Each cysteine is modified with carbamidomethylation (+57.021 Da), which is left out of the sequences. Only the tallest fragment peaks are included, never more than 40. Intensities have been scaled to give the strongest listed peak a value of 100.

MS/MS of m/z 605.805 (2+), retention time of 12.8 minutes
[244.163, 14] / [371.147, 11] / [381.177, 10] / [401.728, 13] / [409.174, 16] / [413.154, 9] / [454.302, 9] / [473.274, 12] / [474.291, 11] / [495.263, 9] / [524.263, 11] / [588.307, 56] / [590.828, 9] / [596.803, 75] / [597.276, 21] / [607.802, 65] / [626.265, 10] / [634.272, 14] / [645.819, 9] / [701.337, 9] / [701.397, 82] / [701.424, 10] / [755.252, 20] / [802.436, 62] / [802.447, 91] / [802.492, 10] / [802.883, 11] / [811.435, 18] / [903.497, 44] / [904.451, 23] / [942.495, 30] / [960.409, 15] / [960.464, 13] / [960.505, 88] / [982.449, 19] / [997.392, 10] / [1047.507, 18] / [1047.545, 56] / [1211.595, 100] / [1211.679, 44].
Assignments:
- 473.274: y4
- 588.307: y5 +D
- 701.397: y6 +L
- 802.447: y7 +T
- 401.728: y7^2
- 903.497: y8 +T
- 960.505: y9 +G
- 1047.545: y10 +S
- 409.174: b4
- 942.495: y9-H2O
- 381.177: a4
- 596.803: p-H2O^2
Candidate peptides:
1. YSGTTLDAQVR (prob. 99%)
Elemental formula: C51H83N15O19 | Theoretical neutral mass: 1209.5990 Da | Bond coverage: 7 of 10 | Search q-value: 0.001 | Observed mass: 1209.595 Da | Stretches of unproven order: A8-R11

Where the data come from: The proteins underwent trypsin digestion. Instrument: autoflex, CID.